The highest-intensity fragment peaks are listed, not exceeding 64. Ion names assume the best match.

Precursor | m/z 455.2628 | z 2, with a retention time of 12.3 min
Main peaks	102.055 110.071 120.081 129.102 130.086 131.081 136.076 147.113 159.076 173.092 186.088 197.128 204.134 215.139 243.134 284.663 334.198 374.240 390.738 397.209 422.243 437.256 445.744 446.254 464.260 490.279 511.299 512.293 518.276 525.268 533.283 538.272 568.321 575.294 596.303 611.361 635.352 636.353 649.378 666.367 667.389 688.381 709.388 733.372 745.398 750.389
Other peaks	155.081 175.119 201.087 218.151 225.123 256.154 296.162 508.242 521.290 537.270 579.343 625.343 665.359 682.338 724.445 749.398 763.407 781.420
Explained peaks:
147.113	y1
204.134	y2
374.240	y4
511.299	y5
256.154	y5^2
568.321	y6
284.663	y6^2
667.389	y7
334.198	y7^2
390.738	y8^2
243.134	b2
763.407	b8
129.102	y1-H2O
130.086	y1-NH3
225.123	b2-H2O
518.276	b5-H2O
575.294	b6-H2O
688.381	b7-H2O
745.398	b8-H2O
102.055	a1
215.139	a2
446.254	prec-H2O^2
110.071	imm. H
Top hit: ELVGHGLGK (very high)
Modifications: none; Matched intensity: 53%; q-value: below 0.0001; Protein's organism: Cellulophaga lytica; Order taken from the database: G6-L7

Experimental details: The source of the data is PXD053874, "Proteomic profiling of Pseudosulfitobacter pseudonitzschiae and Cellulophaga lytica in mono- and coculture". Organisms in this study: Cellulophaga lytica and Pseudosulfitobacter pseudonitzschiae. Cells harvested from RMAR agar plates, lysed in SDS/DTT buffer by sonication, digested using protein aggregation capture on microparticles; nano-LC (nLC1000) Orbitrap Exploris 480 data-dependent MS/MS, label-free quantification with MaxQuant. The sample: material: cells from agar colonies; medium: RMAR agar (1.2% agar). Enzymatic digestion was performed using trypsin. Instrument: Orbitrap Exploris 480; fragmentation: HCD.